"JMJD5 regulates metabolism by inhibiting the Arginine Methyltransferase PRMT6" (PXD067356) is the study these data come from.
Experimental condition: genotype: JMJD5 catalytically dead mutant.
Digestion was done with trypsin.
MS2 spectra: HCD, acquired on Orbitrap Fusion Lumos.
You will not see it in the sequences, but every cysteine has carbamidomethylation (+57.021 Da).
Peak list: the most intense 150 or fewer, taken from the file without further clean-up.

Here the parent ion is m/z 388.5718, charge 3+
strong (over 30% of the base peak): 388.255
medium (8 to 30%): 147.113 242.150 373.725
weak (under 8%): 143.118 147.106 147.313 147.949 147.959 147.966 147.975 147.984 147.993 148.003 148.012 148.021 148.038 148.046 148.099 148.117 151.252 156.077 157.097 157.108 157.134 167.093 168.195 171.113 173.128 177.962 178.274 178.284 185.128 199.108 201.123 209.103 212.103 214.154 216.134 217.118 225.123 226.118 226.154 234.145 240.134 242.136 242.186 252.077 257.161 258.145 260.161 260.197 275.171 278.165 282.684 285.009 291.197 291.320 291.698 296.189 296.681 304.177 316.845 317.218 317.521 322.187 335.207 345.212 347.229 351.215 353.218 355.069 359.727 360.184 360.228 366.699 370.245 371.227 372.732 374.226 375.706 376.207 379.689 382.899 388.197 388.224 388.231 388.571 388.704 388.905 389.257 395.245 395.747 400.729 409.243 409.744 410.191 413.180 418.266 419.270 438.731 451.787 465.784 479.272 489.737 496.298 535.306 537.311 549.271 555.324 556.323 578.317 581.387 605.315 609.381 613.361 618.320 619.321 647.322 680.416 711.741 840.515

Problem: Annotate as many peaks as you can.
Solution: 147.113 [y1] | 234.145 [y2] | 347.229 [y3] | 418.266 [y4] | 555.324 [y5] | 278.165 [y5++] | 496.298 [b4] | 609.381 [b5] | 373.725 [b6++] | 409.243 [b7++] | 465.784 [b8++] | 216.134 [y2-H2O] | 217.118 [y2-NH3] | 201.123 [y4-NH3++] | 537.311 [y5-H2O] | 479.272 [b4-NH3] | 296.189 [b5-H2O++] | 296.681 [b5-NH3++] | 400.729 [b7-NH3++] | 581.387 [a5] | 382.899 [precursor-NH3+++] | 388.571 [precursor+++] | 322.187 [LHA internal] | 374.226 [b6++ M+1] | 388.905 [precursor+++ M+1] | 409.744 [b7++ M+1] | 419.270 [y4 M+1] | 556.323 [y5 M+1]

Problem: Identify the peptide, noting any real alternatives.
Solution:
1. RKPNLHALSK: near certain, 99%